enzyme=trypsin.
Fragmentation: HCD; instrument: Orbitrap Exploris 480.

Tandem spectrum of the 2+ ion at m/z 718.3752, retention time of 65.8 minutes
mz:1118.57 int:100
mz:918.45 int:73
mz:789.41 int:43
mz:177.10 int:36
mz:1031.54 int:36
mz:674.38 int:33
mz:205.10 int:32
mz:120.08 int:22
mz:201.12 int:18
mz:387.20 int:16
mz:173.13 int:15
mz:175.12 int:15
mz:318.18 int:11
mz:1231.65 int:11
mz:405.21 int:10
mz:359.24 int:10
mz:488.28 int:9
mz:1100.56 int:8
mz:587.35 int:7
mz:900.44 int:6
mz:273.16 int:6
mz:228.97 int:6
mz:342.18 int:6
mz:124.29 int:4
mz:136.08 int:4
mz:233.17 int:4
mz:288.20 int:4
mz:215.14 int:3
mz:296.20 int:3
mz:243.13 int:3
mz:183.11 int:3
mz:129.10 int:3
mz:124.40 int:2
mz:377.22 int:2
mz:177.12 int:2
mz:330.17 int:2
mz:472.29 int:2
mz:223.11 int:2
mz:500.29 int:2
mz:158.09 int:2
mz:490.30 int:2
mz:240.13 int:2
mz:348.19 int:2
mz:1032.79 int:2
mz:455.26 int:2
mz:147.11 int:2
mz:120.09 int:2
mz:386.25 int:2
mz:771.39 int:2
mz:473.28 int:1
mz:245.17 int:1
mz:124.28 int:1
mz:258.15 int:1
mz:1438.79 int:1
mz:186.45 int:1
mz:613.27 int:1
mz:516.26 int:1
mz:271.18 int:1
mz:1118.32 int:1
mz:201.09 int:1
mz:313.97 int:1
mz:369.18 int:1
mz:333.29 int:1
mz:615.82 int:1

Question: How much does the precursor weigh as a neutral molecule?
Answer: Take the m/z, subtract 1.00728, multiply what remains by 2, and you get 1434.736 Da.

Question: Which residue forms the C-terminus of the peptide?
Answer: Arginine, written R.

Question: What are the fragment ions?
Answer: {"175.12": "y1 +R", "288.20": "y2 +L", "359.24": "y3 +A", "488.28": "y4 +E", "587.35": "y5 +V", "674.38": "y6 +S", "789.41": "y7 +D", "918.45": "y8 +E", "1031.54": "y9 +L", "1118.57": "y10 +S", "1231.65": "y11 +I", "205.10": "b2 +GF", "318.18": "b3 +I", "405.21": "b4 +S", "158.09": "y1-NH3", "271.18": "y2-NH3", "900.44": "y8-H2O", "1100.56": "y10-H2O", "387.20": "b4-H2O", "500.29": "b5-H2O", "177.10": "a2", "377.22": "a4", "173.13": "internal-IS-CO", "183.11": "internal-IS-H2O", "201.09": "internal-EA", "201.12": "internal-IS", "215.14": "internal-LE-CO", "243.13": "internal-LE", "330.17": "internal-SLE", "348.19": "internal-FIS", "120.08": "Imm-F"}

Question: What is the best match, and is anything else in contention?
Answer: GFISLEDSVEALR - 99%

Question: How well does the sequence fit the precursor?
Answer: Compared with the calculated m/z (718.3750), the error amounts to +0.3 ppm.